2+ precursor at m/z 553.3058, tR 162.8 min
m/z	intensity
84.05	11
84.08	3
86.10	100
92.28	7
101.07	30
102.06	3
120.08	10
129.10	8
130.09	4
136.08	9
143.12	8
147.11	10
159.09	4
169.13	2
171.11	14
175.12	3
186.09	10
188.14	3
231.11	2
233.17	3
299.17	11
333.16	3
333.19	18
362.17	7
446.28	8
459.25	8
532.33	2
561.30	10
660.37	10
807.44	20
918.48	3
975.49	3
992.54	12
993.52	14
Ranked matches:
1. LGQFVDIWK, probability 99%
Calculated monoisotopic mass: 1104.5968 Da
Precursor mass error: +0.2 ppm
Bonds covered: 7 of 8
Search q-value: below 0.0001
Observed mass: 1104.597 Da
Order not shown by the fragments: L1-G2
Annotated peaks: 86.10 = Imm-L/I; 101.07 = Imm-Q; 807.44 = y6; 333.19 = y2; 171.11 = b2; 299.17 = b3; 84.05 = Imm-Q-NH3; 120.08 = Imm-F; 186.09 = GQ internal; 561.30 = y4; 147.11 = y1; 660.37 = y5; 459.25 = y7-H2O++; 143.12 = a2; 446.28 = y3; 129.10 = y1-H2O; 362.17 = FVD internal; 130.09 = y1-NH3; 159.09 = Imm-W; 333.16 = GQF internal; 975.49 = y8-NH3; 84.08 = Imm-K-NH3; 918.48 = y7-NH3

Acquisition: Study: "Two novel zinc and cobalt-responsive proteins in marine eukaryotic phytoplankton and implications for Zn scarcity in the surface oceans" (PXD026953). Recorded for this sample: organism: Thalassiosira pseudonana; strain: CCMP1335; material: whole cells; treatment: zinc added (no cobalt); time: log phase; medium: EDTA-buffered trace metal seawater medium. The enzyme used for digestion was trypsin. Instrument = Q Exactive.